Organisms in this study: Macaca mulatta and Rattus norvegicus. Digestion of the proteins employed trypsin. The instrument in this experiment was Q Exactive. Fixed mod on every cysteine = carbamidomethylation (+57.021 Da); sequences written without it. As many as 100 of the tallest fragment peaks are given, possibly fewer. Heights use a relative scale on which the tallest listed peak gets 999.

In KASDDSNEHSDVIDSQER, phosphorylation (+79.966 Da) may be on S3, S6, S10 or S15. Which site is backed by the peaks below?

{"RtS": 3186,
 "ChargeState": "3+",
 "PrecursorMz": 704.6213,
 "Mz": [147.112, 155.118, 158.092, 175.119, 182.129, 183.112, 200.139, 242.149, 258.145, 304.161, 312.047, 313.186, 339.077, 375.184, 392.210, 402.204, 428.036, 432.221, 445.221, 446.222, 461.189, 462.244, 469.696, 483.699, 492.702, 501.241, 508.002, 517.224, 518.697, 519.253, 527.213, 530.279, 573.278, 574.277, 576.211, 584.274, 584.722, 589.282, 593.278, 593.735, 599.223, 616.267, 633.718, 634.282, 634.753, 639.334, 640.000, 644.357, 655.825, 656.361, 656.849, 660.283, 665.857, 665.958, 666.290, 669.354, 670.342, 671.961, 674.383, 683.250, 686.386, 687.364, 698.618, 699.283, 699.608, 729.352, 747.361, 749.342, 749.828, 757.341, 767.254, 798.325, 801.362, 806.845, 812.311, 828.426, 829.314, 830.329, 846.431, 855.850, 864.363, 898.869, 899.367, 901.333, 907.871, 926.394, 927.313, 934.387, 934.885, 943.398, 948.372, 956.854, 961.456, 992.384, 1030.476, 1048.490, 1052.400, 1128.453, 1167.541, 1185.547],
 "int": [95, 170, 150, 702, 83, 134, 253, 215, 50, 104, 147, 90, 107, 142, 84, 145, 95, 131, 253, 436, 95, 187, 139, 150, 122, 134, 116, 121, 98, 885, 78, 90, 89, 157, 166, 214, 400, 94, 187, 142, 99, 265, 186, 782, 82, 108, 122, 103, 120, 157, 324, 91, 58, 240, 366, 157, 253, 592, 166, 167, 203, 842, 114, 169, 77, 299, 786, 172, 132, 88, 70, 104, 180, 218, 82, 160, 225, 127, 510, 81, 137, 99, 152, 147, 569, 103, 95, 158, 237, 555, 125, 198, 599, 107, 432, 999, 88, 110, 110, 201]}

Localized to S6: KASDDS[Phospho]NEHSDVIDSQER. Take b4 at 402.204, b5 at 517.224 and y13++ at 798.325: this evidence fits S6 and not S3. The evidence from y10++ at 593.278, y9 at 1048.490 and y10 at 1185.547 fits S6 and not S10. With the modification on S6 there is a fit to y4 at 519.253, y6 at 747.361 and y9 at 1048.490; with it on S15 there is not.

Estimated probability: 98%
Fragment matches: y1-NH3 (158.092), y1 (175.119), b2-H2O (182.129), b2-NH3 (183.112), b2 (200.139), y2 (304.161), b4 (402.204), y3 (432.221), b9-H3PO4++ (483.699), y4-H2O (501.241), b5 (517.224), y4 (519.253), b10-H3PO4++ (527.213), b10++ (576.211), y10-H2O++ (584.274), b11-H3PO4++ (584.722), y10++ (593.278), y5-H2O (616.267), b11++ (633.718), y5 (634.282), p-H3PO4+++ (671.961), b12++ (683.250), p-H2O+++ (698.618), y6-H2O (729.352), y6 (747.361), y13++ (798.325), y14-H3PO4++ (806.845), y7-H2O (828.426), y7 (846.431), y15-H3PO4++ (864.363), y16-H3PO4++ (907.871), b8 (927.313), y17-H3PO4++ (943.398), y16++ (956.854), y8 (961.456), y17++ (992.384), y9-H2O (1030.476), y9 (1048.490), y10-H2O (1167.541), y10 (1185.547)